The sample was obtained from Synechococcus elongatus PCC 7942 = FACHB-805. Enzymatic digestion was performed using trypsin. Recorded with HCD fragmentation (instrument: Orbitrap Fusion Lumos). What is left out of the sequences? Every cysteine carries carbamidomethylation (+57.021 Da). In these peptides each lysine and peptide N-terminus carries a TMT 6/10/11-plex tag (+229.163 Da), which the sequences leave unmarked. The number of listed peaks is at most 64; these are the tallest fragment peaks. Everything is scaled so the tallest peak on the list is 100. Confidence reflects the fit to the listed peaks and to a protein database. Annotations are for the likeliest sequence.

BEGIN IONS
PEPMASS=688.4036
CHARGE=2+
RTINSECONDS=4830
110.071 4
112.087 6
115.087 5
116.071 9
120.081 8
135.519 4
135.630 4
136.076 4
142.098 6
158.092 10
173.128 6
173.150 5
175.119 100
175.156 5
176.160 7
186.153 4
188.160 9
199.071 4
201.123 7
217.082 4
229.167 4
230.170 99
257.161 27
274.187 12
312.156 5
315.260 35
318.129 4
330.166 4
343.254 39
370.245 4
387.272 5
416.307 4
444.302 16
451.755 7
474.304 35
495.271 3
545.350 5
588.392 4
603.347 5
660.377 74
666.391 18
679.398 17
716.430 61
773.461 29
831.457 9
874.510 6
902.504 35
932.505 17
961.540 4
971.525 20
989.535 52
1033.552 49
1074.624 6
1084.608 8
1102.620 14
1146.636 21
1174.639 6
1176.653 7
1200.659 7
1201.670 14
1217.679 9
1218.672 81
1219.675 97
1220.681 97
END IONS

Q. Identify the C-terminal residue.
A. Arginine [R].

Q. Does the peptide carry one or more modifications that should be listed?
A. The answer is no.

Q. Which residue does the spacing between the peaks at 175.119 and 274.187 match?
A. That is a gap of 99.068, so it matches valine (V) (residue mass 99.068).

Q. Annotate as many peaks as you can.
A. y1 (175.12), whole tag (230.17), b4 (660.38), y6 (716.43), b7 (989.54), y9 (1033.55), b1 (343.25), b6 (902.50), y4 (474.30), a1 (315.26), b5 (773.46), y2-NH3 (257.16), b7-H2O (971.53), y8 (932.51), precursor-H2O++ (679.40), b2 (444.30), b8 (1102.62), y2 (274.19), y1-NH3 (158.09), y7 (831.46), b8-H2O (1084.61), internal SI (201.12), a6 (874.51), immonium R-NH3 (112.09), a8 (1074.62), internal SI-CO (173.13), b3 (545.35), y5 (603.35), internal TDL-H2O (312.16), y3 (387.27), a7 (961.54), y3-NH3 (370.25), internal TTD (318.13), internal TDL (330.17), internal TD (217.08), internal TD-H2O (199.07), a2 (416.31)

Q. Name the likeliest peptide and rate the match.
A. LTTDLESIVR (confident)

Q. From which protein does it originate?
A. Homoserine dehydrogenase (Synpcc7942_2090, Q31LE9), residues 70 to 79; number of other genes with the same peptide: 1.